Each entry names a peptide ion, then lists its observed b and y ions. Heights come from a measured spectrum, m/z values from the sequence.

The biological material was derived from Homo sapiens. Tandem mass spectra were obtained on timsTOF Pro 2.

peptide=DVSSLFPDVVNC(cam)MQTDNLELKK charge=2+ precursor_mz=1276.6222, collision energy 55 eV
302.1347;100 [b3]
649.3192;87 [b6]
744.4614;70 [y6]
861.3989;28 [b8]
1059.5356;20 [b10]
1493.7086;20 [y12]
1592.7771;59 [y13]

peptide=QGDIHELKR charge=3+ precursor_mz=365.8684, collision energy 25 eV
341.7034;95 [y5++]
397.1956;44 [b7++]
398.2454;70 [y6++]
414.1983;5 [b4]
416.2980;68 [y3]
455.7589;42 [y7++]
484.2696;57 [y8++]
545.3406;41 [y4]
682.3995;100 [y5]

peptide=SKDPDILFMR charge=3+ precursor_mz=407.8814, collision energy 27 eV
306.1594;39 [y2]
428.2140;23 [b4]
453.2278;53 [y3]
543.2409;100 [b5]
566.3119;36 [y4]
656.3250;25 [b6]
679.3960;15 [y5]
769.4091;37 [b7]

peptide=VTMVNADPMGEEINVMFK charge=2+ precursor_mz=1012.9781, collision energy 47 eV
332.1638;48 [b3]
425.2217;75 [y3]
431.2323;51 [b4]
524.2901;62 [y4]
545.2752;67 [b5]
616.3123;47 [b6]
638.3331;59 [y5]
731.3392;100 [b7]
880.4597;79 [y7]
959.4325;72 [b9]
1016.4540;61 [b10]
1066.5238;54 [y9]
1145.4966;53 [b11]
1197.5642;77 [y10]
1274.5392;36 [b12]
1294.6171;36 [y11]
1409.6439;42 [y12]
1693.7924;69 [y15]

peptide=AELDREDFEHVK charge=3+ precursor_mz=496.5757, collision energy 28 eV
246.1812;13 [y2]
330.1792;16 [y5++]
383.2401;17 [y3]
512.2827;12 [y4]
530.2645;13 [y8++]
587.7780;17 [y9++]
621.7729;18 [b10++]
644.3200;100 [y10++]
659.3511;3 [y5]
708.8413;19 [y11++]
774.3781;14 [y6]
829.3687;11 [b7]
903.4207;10 [y7]
1105.4796;8 [b9]

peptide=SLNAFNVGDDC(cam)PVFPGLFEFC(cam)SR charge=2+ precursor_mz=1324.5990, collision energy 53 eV
422.1816;100 [y3]
533.2719;63 [b5]
569.2501;35 [y4]
698.2927;72 [y5]
746.3832;46 [b7]
845.3610;58 [y6]
1033.4585;76 [b10]
1112.5193;82 [y9]
1259.5878;61 [y10]

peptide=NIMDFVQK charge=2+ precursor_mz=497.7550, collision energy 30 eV
521.3082;40 [y4]
621.2701;36 [b5]
636.3351;75 [y5]
720.3385;32 [b6]
767.3756;100 [y6]
880.4597;8 [y7]

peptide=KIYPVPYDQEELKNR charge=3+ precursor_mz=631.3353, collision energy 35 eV
301.1891;28 [b5++]
405.2496;100 [b3]
417.2568;33 [y3]
458.7460;78 [y7++]
530.3409;22 [y4]
597.7911;62 [y9++]
601.3708;25 [b5]
646.3175;30 [y10++]
659.3835;52 [y5]
744.3781;65 [y12++]
788.4261;15 [y6]
825.9097;77 [y13++]
916.4847;40 [y7]
976.5139;38 [b8]
1031.5116;41 [y8]
1291.6277;31 [y10]

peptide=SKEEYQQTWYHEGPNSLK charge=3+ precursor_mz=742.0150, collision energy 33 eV
522.7591;73 [y9++]
558.3246;30 [y5]
615.3461;56 [y6]
637.2828;39 [b5]
730.3519;47 [y12++]
740.8282;78 [b11++]
744.3887;51 [y7]
794.3812;41 [y13++]
875.9128;100 [y14++]
881.4476;50 [y8]
893.4000;44 [b7]
939.4081;16 [b15++]
940.4341;62 [y15++]
994.4476;46 [b8]
1004.9554;58 [y16++]
1039.4662;17 [b17++]
1044.5109;41 [y9]
1180.5270;53 [b9]
1230.5902;43 [y10]
1343.5902;7 [b10]

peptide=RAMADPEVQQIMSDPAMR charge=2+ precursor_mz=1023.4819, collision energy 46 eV
430.2231;46 [b4]
474.2493;100 [y4]
545.2501;42 [b5]
771.3454;7 [b7]
807.3488;19 [y7]
870.4138;29 [b8]
1501.7137;24 [y13]
1572.7145;35 [b14]

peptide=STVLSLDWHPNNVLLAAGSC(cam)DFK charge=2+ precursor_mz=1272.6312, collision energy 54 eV
401.2395;67 [b4]
569.2388;60 [y4]
713.2923;40 [y6]
716.3825;68 [b7]
784.3294;65 [y7]
855.3665;78 [y8]
902.4618;32 [b8]
968.4506;40 [y9]
1039.5208;86 [b9]
1081.5347;100 [y10]
1250.6165;51 [b11]
1294.6460;42 [y12]
1505.7417;71 [y14]

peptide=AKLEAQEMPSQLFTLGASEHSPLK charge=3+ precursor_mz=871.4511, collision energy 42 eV
313.2234;49 [b3]
357.2496;25 [y3]
399.2112;54 [y7++]
442.2660;27 [b4]
444.2816;6 [y4]
463.2405;43 [y9++]
513.3031;38 [b5]
519.7825;48 [y10++]
570.3064;22 [y11++]
581.3406;42 [y5]
607.2977;44 [b11++]
641.3617;77 [b6]
643.8406;76 [y12++]
663.8397;43 [b12++]
700.3826;35 [y13++]
710.3832;41 [y6]
770.4043;39 [b7]
787.8978;42 [b14++]
797.4152;43 [y7]
856.4543;48 [y16++]
868.4523;28 [y8]
872.9506;40 [b16++]
901.4448;33 [b8]
908.4691;77 [b17++]
921.9745;49 [y17++]
925.4738;99 [y9]
986.4958;100 [y18++]
1038.5579;38 [y10]
1085.5295;45 [b10]
1086.0437;52 [y20++]
1139.6055;30 [y11]
1150.5649;49 [y21++]
1207.1071;42 [y22++]
1213.5881;38 [b11]
1286.6740;18 [y12]
1326.6722;27 [b12]
1399.7579;20 [y13]

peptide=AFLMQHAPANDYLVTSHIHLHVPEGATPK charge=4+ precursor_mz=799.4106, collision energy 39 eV
244.1656;26 [y2]
332.1969;20 [b3]
345.2133;15 [y3]
350.1872;28 [y7++]
399.7214;17 [y8++]
463.2374;7 [b4]
468.2509;33 [y9++]
473.2718;16 [y5]
524.7929;31 [y10++]
541.2660;18 [b10++]
591.2960;7 [b5]
598.7795;100 [b11++]
602.3144;34 [y6]
649.8644;18 [y12++]
680.3112;26 [b12++]
699.3672;62 [y7]
718.3939;27 [y13++]
728.3549;15 [b6]
736.8532;24 [b13++]
761.9099;14 [y14++]
786.3874;21 [b14++]
798.4356;58 [y8]
799.3920;13 [b7]
812.4337;77 [y15++]
861.9680;60 [y16++]
880.4272;11 [b16++]
918.5099;32 [y17++]
935.4945;39 [y9]
967.4818;28 [b9]
1048.5786;15 [y10]
1074.0282;16 [b19++]
1081.5248;13 [b10]
1114.5765;25 [y20++]
1130.5702;28 [b20++]
1150.0951;25 [y21++]
1196.5518;16 [b11]
1198.6215;20 [y22++]
1199.0997;10 [b21++]
1234.1400;12 [y23++]
1302.6696;20 [y24++]
1472.6991;2 [b13]